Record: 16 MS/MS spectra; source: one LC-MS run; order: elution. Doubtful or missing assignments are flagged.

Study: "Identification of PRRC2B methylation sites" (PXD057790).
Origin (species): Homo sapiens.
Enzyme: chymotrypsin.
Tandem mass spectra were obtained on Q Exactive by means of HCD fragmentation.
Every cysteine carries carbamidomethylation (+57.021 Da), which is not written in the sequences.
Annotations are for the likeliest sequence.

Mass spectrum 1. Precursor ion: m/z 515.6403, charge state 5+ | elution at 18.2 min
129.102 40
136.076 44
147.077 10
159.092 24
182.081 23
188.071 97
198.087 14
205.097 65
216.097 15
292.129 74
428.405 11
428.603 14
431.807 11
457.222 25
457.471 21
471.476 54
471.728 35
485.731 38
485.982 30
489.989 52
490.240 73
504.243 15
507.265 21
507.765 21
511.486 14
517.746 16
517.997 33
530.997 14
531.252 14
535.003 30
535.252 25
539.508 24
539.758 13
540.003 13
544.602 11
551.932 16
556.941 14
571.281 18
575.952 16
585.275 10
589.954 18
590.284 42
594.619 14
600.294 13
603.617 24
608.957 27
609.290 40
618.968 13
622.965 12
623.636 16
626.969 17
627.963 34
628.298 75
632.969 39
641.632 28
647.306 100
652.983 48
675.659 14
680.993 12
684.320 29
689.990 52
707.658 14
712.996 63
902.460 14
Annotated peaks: nothing assigned
Suggested sequence: not identified

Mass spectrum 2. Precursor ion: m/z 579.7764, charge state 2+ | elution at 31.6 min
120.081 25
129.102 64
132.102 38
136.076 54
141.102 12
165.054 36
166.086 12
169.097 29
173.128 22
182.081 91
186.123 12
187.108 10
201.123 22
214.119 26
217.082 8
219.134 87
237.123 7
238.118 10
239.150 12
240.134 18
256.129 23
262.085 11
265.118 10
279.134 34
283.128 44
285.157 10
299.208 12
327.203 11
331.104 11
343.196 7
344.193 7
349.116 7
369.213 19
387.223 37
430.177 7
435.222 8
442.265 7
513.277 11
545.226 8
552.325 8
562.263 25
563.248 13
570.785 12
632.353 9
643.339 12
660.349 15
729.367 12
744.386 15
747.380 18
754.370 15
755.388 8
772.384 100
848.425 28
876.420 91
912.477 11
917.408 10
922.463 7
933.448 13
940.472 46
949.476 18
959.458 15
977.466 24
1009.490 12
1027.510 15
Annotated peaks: y1 182.081 | y2 283.128 | y7 917.408 | b4 513.277 | b5 660.349 | b6 747.380 | b7 876.420 | b8 977.466 | y2-H2O 265.118 | b6-H2O 729.367 | b8-H2O 959.458 | a5 632.353 | a7 848.425 | a8 949.476 | imm F 120.081 | imm Y 136.076
Suggested sequence: LQRDFSETY
Certainty: 99%

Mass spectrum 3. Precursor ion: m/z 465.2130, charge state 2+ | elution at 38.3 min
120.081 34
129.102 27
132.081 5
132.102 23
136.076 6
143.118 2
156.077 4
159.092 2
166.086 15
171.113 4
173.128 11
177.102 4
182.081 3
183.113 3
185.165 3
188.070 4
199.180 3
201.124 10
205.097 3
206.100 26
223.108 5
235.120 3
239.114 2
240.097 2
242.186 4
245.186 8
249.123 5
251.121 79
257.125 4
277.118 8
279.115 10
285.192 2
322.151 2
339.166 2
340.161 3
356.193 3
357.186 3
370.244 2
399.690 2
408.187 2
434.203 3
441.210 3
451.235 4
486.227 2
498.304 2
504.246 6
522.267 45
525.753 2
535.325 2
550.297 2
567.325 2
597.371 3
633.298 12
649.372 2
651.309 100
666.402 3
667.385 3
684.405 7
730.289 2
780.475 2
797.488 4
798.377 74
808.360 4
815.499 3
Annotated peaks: y1 166.086 | y4 522.267 | y5 651.309 | y6 798.377 | y6^2 399.690 | b2 279.115 | y2-H2O 277.118 | y3-NH3 434.203 | y5-H2O 633.298 | a2 251.121 | int EAR 357.186 | int EARE 486.227 | imm F 120.081
Suggested sequence: MFEAREF
Certainty: 95%

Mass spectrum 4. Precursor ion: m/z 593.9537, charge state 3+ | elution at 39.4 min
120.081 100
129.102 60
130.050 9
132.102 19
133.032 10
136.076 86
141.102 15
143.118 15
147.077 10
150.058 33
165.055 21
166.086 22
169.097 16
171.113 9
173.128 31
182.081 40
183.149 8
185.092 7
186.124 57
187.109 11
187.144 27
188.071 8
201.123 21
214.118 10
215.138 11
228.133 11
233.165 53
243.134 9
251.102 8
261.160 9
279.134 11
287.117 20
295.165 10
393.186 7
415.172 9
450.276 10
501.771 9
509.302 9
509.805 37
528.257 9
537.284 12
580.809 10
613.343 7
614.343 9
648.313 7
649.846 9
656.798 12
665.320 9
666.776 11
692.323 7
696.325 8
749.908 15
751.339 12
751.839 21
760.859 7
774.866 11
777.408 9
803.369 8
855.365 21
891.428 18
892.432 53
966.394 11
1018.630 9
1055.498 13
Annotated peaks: nothing assigned
Suggested sequence: no confident match

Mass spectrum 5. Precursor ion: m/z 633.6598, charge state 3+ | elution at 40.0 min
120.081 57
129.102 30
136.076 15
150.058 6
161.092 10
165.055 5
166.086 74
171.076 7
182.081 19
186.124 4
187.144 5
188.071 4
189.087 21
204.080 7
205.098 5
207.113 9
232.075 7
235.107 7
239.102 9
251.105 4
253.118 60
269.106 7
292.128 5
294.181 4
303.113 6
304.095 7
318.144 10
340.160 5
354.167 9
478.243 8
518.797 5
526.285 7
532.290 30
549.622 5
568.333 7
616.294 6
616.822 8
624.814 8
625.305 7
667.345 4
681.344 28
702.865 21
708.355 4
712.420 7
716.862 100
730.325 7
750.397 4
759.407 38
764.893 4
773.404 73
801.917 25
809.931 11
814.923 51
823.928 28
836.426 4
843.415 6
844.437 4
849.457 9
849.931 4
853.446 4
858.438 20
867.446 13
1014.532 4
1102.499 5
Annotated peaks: y1 166.086 | y2 253.118 | y3 354.167 | b4 532.290 | b10^2 616.822 | b11^2 681.344 | b12^2 716.862 | b13^2 773.404 | b14^2 823.928 | b15^2 867.446 | y2-H2O 235.107 | b12-NH3^2 708.355 | b13-NH3^2 764.893 | b14-H2O^2 814.923 | b15-H2O^2 858.438 | int TS-CO 161.092 | int TS-H2O 171.076 | int TS 189.087 | imm F 120.081
Suggested sequence: IRFDKRSEAEEAITSF
Certainty: 90%

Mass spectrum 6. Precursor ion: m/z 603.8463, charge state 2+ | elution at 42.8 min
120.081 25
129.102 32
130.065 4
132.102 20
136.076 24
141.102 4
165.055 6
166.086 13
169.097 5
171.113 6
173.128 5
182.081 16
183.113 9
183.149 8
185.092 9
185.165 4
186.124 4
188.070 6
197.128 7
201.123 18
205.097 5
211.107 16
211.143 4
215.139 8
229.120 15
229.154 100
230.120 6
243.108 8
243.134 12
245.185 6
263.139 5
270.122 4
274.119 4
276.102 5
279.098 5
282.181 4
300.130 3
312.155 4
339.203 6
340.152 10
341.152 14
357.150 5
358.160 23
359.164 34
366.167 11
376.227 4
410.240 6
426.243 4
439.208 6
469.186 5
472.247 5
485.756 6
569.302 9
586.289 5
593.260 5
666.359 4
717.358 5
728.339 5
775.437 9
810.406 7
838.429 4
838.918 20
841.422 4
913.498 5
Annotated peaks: y1 132.102 | y2 229.154 | b5 569.302 | b6 666.359 | y2-H2O 211.143 | y3-H2O 339.203 | y4-H2O 410.240 | a2 185.165 | int PIA 282.181 | int NQN 357.150
Suggested sequence: LVNQNPIAQPL
Certainty: 85%

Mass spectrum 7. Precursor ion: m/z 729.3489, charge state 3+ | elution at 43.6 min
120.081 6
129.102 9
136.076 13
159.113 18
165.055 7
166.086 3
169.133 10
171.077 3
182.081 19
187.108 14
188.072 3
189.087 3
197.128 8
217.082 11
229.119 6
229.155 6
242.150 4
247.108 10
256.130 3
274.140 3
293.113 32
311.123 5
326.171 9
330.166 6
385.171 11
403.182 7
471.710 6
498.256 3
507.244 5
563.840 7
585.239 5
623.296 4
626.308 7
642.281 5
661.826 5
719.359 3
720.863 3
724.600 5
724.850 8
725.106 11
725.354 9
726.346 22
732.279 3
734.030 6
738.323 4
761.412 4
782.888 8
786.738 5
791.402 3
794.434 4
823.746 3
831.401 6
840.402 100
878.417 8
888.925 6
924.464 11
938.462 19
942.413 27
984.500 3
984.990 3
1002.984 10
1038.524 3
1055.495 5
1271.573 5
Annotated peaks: y1 182.081 | y2 311.123 | y4 507.244 | b5 642.281 | b11^2 626.308 | b12^2 661.826 | b13^2 726.346 | b14^2 782.888 | b15^2 840.402 | b16^2 888.925 | b17^2 938.462 | b18^2 1002.984 | y2-H2O 293.113 | b7-NH3 878.417 | b15-H2O^2 831.401 | int PV-CO 169.133 | int PV 197.128 | int VE 229.119 | int LDP 326.171 | imm Y 136.076
Suggested sequence: [Acetyl]-AENREPRGAVEAELDPVEY
Certainty: 99%

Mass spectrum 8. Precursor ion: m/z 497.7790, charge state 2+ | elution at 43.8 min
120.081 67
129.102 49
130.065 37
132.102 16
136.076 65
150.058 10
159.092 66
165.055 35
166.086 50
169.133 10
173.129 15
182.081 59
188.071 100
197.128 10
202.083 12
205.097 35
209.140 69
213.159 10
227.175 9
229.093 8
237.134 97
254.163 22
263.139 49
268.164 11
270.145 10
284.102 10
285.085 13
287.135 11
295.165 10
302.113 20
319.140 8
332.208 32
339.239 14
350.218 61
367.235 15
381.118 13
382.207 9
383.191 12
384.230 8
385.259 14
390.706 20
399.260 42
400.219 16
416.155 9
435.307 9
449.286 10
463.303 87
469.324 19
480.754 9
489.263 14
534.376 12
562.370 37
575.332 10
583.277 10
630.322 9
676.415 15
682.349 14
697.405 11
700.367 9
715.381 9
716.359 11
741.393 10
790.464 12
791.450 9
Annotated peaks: y1 205.097 | y2 319.140 | b2 237.134 | b3 350.218 | b4 463.303 | b5 562.370 | b6 676.415 | b7 790.464 | y2-NH3 302.113 | y3-NH3 416.155 | y6-NH3 741.393 | b3-H2O 332.208 | a2 209.140 | a4 435.307 | a5 534.376 | parent-NH3^2 489.263 | imm W 159.092
Suggested sequence: HVILVNNW
Certainty: 98%

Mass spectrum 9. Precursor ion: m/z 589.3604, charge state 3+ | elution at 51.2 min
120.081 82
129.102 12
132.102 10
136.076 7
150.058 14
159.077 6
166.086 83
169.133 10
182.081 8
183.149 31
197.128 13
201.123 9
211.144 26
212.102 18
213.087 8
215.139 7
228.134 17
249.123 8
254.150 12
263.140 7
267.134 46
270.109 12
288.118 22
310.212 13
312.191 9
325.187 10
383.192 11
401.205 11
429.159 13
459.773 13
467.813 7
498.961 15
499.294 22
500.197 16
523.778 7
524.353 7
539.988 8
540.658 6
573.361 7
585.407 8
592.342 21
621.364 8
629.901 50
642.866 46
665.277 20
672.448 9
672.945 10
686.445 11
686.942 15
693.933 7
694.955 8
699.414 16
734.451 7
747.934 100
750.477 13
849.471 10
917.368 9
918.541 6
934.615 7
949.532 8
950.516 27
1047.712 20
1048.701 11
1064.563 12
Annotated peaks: y1 166.086 | y2 267.134 | b2 211.144 | b3 310.212 | b10 1047.712 | b10^2 524.353 | b12^2 629.901 | b13^2 686.445 | b14^2 750.477 | y2-H2O 249.123 | a2 183.149 | int PNL 325.187 | imm F 120.081 | b13^2 isotope 686.942
Suggested sequence: LPVLAKRGLVPNLQTF
Certainty: 85%

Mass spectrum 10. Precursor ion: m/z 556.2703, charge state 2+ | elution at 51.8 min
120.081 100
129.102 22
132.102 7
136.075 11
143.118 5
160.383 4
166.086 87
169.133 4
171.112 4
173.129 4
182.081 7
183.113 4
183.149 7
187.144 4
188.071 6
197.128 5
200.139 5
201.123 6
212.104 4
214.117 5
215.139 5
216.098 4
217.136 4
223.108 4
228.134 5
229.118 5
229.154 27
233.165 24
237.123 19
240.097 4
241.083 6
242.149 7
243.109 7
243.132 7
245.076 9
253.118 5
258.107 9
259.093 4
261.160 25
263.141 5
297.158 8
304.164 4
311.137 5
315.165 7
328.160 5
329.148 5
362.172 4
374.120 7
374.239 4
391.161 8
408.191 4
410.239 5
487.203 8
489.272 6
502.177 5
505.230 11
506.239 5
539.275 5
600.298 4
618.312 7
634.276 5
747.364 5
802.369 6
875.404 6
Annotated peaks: y1 166.086 | y2 237.123 | b2 261.160 | b3 374.239 | b4 489.272 | b5 618.312 | b6 747.364 | b7 875.404 | b5-H2O 600.298 | a2 233.165 | int ID-CO 201.123 | int ID 229.118 | int EQ-H2O 240.097 | int EE-H2O 241.083 | int DE 245.076 | int EQ 258.107 | int EE 259.093 | int DEE 374.120 | int IDEE 487.203 | int DEEQ 502.177 | int FIDE 505.230 | imm F 120.081
Suggested sequence: IFIDEEQAF
Certainty: 98%

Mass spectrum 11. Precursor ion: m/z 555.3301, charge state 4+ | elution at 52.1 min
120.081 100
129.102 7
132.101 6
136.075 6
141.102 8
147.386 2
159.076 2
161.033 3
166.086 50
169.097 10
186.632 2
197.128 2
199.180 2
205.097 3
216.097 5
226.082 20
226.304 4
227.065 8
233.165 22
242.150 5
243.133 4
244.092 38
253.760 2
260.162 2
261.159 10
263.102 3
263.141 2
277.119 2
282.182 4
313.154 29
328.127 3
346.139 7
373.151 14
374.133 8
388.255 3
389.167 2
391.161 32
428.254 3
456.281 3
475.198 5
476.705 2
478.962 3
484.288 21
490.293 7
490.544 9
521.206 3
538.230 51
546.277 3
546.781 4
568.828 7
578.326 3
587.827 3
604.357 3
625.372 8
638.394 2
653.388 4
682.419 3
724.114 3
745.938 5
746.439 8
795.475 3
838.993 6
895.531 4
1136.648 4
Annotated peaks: y1 132.101 | y2 260.162 | y3 388.255 | y5 638.394 | y10 1136.648 | y10^2 568.828 | y11^2 625.372 | y14^2 745.938 | y15^2 795.475 | y16^2 838.993 | y17^2 895.531 | y19^3 653.388 | y19^4 490.293 | b2 261.159 | y2-H2O 242.150 | y2-NH3 243.133 | a2 233.165 | int IPA 282.182 | imm F 120.081 | y19^4 isotope 490.544 | y14^2 isotope 746.439
Suggested sequence: FIPALSVGAIIGKQGQHIKQL
Certainty: 99%

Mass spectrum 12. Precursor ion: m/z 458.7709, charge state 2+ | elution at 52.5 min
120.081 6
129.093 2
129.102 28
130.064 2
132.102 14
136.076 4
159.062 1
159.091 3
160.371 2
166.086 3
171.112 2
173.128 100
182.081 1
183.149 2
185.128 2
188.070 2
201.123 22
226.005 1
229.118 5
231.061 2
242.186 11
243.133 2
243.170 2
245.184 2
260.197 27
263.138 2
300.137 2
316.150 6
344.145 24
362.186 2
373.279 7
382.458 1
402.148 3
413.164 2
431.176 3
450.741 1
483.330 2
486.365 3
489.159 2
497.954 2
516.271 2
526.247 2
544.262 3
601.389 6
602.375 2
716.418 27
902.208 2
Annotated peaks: y1 132.102 | y2 260.197 | y3 373.279 | y4 486.365 | b2 231.061 | b3 344.145 | b4 431.176 | b5 544.262 | y2-H2O 242.186 | y2-NH3 243.170 | b4-H2O 413.164 | b5-H2O 526.247 | a3 316.150
Suggested sequence: DDLSLLKL
Certainty: 90%
Alternative assignments: SLDDIIKL (5%)
Another sequence also explains some of the peaks.

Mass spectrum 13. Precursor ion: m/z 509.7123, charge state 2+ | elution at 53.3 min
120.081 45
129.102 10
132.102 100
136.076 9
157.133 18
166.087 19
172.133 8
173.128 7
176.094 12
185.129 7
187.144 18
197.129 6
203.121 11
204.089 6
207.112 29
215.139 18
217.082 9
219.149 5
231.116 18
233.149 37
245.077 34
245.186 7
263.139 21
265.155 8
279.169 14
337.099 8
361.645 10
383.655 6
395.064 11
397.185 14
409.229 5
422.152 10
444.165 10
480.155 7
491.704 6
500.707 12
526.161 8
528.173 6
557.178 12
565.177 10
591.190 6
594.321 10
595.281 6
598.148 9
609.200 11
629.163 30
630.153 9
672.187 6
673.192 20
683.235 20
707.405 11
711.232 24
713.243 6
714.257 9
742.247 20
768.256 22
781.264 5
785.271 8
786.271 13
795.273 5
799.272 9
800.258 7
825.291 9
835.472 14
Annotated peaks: nothing assigned
Suggested sequence: no reliable match

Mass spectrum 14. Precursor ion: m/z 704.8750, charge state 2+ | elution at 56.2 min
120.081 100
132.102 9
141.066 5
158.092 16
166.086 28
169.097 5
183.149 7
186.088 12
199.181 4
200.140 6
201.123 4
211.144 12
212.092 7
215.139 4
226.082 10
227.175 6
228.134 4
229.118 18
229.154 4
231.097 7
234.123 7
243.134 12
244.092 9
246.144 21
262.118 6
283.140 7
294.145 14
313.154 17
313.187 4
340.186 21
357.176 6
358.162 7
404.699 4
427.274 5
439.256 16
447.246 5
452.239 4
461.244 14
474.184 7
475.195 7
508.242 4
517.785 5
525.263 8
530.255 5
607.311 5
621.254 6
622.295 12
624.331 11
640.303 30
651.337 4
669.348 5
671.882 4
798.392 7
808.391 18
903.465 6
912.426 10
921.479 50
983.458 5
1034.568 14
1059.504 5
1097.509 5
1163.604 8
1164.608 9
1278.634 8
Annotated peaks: y1 132.102 | y2 246.144 | b7 640.303 | b9 808.391 | b9^2 404.699 | b10 921.479 | b10^2 461.244 | b11 1034.568 | b11^2 517.785 | b12 1163.604 | y2-H2O 228.134 | y2-NH3 229.118 | y3-H2O 357.176 | y3-NH3 358.162 | y12-NH3^2 624.331 | b7-H2O 622.295 | b10-H2O 903.465 | b10-H2O^2 452.239 | b12 isotope 1164.608
Suggested sequence: GSGSHTLPALLENL
Certainty: 90%

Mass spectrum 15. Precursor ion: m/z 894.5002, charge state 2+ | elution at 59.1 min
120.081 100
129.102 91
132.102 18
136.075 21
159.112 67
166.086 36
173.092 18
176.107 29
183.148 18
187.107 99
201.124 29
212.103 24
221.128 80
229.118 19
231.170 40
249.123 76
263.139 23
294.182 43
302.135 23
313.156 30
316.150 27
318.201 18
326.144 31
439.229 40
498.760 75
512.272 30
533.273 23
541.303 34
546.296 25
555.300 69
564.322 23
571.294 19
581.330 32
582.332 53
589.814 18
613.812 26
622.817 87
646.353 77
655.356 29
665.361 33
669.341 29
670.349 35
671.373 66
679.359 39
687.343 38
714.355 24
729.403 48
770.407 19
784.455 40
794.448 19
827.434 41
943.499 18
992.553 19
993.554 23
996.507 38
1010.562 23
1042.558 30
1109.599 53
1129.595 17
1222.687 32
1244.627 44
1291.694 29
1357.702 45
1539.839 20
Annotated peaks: y1 132.102 | y2 231.170 | y3 318.201 | b2 249.123 | b6 687.343 | b8 943.499 | b9 1042.558 | b10 1129.595 | b11 1244.627 | b11^2 622.817 | b12 1357.702 | b12^2 679.359 | b6-H2O 669.341 | b11-H2O^2 613.812 | b12-H2O^2 670.349 | b14-H2O^2 770.407 | a2 221.128 | int VSD 302.135 | int SDL 316.150 | int PNN 326.144 | int PNNI 439.229 | imm F 120.081
Suggested sequence: FTPNNIKQVSDLISVL
Certainty: 99%

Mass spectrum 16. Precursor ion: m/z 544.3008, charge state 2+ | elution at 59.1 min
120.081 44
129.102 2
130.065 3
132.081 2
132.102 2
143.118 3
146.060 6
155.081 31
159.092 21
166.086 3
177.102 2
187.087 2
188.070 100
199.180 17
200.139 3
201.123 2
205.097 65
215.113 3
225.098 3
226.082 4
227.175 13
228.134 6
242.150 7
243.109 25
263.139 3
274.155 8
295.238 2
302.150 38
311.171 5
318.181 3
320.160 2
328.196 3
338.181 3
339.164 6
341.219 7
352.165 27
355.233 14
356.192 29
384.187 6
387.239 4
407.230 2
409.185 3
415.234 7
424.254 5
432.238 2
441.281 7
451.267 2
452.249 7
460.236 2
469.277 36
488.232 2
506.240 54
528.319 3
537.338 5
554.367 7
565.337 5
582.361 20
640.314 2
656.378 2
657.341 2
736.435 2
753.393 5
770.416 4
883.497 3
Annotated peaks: y1 205.097 | y2 352.165 | y3 409.185 | y4 506.240 | b2 227.175 | b3 355.233 | b4 469.277 | b5 582.361 | b7 736.435 | b8 883.497 | y1-H2O 187.087 | y4-H2O 488.232 | b4-H2O 451.267 | b4-NH3 452.249 | b5-NH3 565.337 | a2 199.180 | a4 441.281 | a5 554.367 | int PG 155.081 | int NI-CO 200.139 | int QN-CO 215.113 | int NI 228.134 | int IQ 242.150 | int QN 243.109 | int PGF 302.150 | int IQN 356.192 | int IPGF 415.234 | imm F 120.081 | imm W 159.092
Suggested sequence: IIQNIPGFW
Certainty: 50%
Alternative assignments: LIQNIPGFW (50%)
These differ only by I and L, which have the same mass.